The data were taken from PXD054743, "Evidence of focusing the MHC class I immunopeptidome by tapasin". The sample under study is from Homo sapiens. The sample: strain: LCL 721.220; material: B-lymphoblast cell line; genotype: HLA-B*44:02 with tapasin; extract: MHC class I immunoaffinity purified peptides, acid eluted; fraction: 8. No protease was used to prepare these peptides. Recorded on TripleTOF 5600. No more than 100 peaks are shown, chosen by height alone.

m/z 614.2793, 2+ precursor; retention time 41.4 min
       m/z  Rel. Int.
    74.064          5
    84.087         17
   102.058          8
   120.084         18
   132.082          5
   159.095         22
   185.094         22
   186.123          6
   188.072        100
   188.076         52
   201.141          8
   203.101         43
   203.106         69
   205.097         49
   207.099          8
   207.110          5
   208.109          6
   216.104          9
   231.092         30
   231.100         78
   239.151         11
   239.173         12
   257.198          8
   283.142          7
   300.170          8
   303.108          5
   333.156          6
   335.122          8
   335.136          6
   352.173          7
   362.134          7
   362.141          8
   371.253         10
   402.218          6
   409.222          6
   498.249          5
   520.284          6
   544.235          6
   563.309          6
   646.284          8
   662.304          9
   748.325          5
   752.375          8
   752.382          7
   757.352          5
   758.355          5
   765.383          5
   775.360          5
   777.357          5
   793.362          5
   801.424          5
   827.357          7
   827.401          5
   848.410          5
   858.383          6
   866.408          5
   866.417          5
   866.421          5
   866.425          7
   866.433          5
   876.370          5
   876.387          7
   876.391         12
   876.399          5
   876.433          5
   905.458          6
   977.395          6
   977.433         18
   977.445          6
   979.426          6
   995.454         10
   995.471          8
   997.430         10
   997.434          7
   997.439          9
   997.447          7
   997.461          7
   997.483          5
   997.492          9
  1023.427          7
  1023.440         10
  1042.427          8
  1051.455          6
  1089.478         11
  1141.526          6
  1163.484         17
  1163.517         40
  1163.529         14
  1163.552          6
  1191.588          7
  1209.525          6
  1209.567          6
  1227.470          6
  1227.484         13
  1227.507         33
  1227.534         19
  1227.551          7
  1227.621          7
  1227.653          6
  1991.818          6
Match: TEMNGKNTFW, probability 99%
Monoisotopic mass: 1226.5390 Da
Error: +4.1 ppm
Intensity explained: 23%
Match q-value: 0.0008
Protein match: NADH dehydrogenase [ubiquinone] 1 alpha subcomplex subunit 12 (NDUFA12, Q9UI09)
Position in protein: 66-75
Organism: Homo sapiens
Residues whose order the peaks leave open: T1-E2, G5-T8
Fragment ions: imm(F) 120.08, imm(W) 159.10, a2 203.10, y1 205.10, b2 231.10, y2 352.17, b3 362.14, y6 752.38, y7-H2O 848.41, b8-H2O 858.38, y7 866.42, b8 876.39, y8 997.46, b9 1023.44, precursor 1227.55